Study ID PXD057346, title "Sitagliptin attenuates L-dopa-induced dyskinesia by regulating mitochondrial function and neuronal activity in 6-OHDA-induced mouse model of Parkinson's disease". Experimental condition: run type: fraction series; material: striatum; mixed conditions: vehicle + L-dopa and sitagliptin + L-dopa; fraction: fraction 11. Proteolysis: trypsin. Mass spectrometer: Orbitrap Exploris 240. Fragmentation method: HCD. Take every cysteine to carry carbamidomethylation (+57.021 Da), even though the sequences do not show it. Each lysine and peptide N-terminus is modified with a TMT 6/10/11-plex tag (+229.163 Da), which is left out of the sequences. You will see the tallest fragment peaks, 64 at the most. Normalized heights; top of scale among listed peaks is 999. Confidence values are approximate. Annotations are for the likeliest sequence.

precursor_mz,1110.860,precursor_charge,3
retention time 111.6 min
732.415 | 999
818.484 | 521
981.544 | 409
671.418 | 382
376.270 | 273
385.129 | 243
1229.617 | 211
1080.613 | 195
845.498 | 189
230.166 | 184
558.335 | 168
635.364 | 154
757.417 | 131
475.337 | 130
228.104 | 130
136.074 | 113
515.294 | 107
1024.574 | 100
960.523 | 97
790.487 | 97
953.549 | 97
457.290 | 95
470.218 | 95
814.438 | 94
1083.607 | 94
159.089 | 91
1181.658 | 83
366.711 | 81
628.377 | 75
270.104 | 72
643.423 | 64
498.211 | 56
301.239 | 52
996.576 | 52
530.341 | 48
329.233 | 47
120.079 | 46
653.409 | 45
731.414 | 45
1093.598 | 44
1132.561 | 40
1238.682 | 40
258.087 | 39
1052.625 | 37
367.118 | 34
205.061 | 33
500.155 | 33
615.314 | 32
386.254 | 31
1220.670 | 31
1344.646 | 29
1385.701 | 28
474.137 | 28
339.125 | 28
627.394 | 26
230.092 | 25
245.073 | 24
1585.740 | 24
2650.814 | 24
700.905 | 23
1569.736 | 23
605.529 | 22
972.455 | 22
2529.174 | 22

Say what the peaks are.
120.08 [imm(F)], 136.07 [imm(Y)], 159.09 [imm(W)], 205.06 [internal-GM[+15.9949]], 230.09 [internal-PC-CO], 230.17 [whole tag], 245.07 [internal-DE], 258.09 [internal-PC], 270.10 [internal-DPG], 301.24 [a1+], 329.23 [b1+], 366.71 [y4++], 376.27 [y1+], 385.13 [internal-DPGD], 457.29 [b2+], 474.14 [internal-DEND], 475.34 [y2+], 498.21 [internal-PGDDL], 530.34 [a3+], 558.34 [b3+], 615.31 [y9++], 635.36 [y3+], 643.42 [a4+], 653.41 [b4-H2O+], 671.42 [b4+], 732.42 [y4+], 790.49 [a5+], 818.48 [b5+], 845.50 [y5+], 953.55 [a6+], 960.52 [y6+], 981.54 [b6+], 1080.61 [b7+], 1132.56 [y8+], 1181.66 [b8+], 1220.67 [b9-H2O+], 1229.62 [y9+], 1238.68 [b9+], 1344.65 [y10+], 1385.70 [b10+]

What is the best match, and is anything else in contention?
VQTLFYVTGM[+15.9949]GWDENDPGDDLPCVK
Match confidence: very strong

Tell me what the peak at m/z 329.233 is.
Assignment for m/z 329.233: b1+, i.e. the first residue (V), charge 1+.

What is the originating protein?
Transmembrane protein 132B (Tmem132b, F7BAB2), residues 139 to 163.

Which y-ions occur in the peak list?
y1, y2, y3, y4, y5, y6, y8, y9 and y10.